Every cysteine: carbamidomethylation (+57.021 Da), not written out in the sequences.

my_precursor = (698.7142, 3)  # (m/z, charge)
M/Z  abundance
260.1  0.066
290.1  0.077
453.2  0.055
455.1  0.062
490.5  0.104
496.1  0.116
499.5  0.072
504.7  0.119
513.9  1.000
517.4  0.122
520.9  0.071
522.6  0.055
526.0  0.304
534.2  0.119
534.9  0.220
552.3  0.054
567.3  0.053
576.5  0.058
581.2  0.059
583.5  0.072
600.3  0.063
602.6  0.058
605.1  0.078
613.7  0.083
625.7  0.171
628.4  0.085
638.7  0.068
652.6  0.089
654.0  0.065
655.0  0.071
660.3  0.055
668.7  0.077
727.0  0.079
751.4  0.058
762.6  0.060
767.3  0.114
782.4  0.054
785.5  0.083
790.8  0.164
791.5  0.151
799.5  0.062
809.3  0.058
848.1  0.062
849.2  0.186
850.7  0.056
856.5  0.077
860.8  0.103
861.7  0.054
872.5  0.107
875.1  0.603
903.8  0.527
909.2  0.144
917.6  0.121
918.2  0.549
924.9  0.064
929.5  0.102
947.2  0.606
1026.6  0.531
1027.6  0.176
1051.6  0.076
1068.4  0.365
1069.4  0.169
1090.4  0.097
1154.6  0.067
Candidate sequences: {"SNSGPAGARAAGAPGSTPTLLKL": "99%"}
Chemical formula: C89H152N28O30 | Calculated mass: 2093.1229 Da | Precursor error: -1.0 ppm | Share of listed intensity explained: 65% | Protein: Protein transport protein sec61 subunit beta (sbh1, O43002) | Cleavage: one end was not made by the enzyme | Residues whose order the peaks leave open: S1-N2, P5-A6, R9-A10, G12-A13, T17-L21, K22-L23
Ion assignments: 260.1 = y2 | 785.5 = y7 | 872.5 = y8 | 929.5 = y9 | 1026.6 = y10 | 1154.6 = y12 | 613.7 = y13²⁺ | 727.0 = y15²⁺ | 762.6 = y16²⁺ | 790.8 = y17²⁺ | 875.1 = y19²⁺ | 903.8 = y20²⁺ | 947.2 = y21²⁺ | 1068.4 = b13 | 534.9 = b13²⁺ | 583.5 = b14²⁺ | 918.2 = b21²⁺ | 496.1 = b6-H2O | 526.0 = b13-H2O²⁺ | 909.2 = b21-H2O²⁺ | 513.9 = y10²⁺ or b6 | 1027.6 = y10 13C | 1069.4 = b13 13C

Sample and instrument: Sample species: Schizosaccharomyces pombe OY26. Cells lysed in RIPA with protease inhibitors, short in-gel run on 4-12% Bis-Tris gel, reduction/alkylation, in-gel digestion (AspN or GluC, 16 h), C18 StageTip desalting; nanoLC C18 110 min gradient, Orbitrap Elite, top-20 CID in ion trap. Conditions of this sample: strain: oy26; material: whole cell lysate; extract: in-gel digest with GluC. The proteins had been digested by Glu-C. Mass spectrometer LTQ Orbitrap Elite, fragmentation CID. Fragment m/z values are accurate only to about 0.5.